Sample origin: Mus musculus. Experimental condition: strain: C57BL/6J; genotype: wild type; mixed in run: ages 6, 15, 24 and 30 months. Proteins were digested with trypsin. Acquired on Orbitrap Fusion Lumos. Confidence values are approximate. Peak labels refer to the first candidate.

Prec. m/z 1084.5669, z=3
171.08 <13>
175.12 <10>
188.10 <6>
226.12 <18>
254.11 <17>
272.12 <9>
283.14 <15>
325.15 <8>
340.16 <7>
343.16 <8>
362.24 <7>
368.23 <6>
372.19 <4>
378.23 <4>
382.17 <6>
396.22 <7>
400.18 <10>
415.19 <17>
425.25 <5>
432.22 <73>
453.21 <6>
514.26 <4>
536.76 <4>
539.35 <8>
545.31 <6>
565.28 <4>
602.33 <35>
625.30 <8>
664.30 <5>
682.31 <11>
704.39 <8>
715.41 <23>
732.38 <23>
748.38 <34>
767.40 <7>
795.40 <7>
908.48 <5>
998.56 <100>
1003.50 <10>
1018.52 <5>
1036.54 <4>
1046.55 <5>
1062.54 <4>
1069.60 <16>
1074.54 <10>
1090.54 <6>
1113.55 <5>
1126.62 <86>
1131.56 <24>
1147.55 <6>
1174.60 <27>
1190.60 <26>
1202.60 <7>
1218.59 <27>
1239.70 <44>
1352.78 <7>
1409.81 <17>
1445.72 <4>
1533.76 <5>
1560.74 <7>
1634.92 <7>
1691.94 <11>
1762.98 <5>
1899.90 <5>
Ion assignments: no ion series assigned
Plausible peptides: no reliable match
Measured neutral mass: 3250.679 Da